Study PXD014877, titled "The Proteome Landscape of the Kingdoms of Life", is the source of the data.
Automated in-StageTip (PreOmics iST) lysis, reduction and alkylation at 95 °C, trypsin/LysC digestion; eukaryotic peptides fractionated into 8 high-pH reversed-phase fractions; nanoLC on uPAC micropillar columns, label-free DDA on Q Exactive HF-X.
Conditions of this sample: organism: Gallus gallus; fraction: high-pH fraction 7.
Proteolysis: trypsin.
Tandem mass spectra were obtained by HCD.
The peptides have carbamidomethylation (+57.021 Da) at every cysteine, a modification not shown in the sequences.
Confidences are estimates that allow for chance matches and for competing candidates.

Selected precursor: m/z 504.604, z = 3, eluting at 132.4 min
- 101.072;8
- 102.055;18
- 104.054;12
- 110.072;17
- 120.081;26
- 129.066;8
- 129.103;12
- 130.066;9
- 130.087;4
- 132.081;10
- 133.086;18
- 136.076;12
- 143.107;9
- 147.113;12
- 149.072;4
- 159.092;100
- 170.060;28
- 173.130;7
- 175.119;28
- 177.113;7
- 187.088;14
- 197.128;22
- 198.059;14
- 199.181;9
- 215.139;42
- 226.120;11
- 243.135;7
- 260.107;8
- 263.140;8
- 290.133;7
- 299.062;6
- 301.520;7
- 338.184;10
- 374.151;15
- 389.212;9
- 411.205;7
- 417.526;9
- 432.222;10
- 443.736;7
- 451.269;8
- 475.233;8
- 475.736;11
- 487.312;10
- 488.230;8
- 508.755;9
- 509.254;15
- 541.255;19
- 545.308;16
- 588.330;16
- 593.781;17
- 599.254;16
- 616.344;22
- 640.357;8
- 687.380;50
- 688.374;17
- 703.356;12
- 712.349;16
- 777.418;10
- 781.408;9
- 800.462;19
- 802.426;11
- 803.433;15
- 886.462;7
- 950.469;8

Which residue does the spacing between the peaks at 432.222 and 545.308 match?
Peak-to-peak difference 113.086; matches leucine or isoleucine (L/I), residue mass 113.084.

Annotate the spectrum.
175.119  y1
432.222  y3
545.308  y4
616.344  y5
687.380  y6
800.462  y7
260.107  b2
374.151  b3
712.349  b6
101.072  imm Q
102.055  imm E
104.054  imm M

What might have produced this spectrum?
{"MQNPQILAALQER": "near certain, 99%"}
Another precursor seems to contribute: ELWMM(+15.99)VDHLYR (3+, m/z 503.57): b2 243.135, y2 338.184, y3 451.269, y4 588.330, y5 703.356, y6 802.426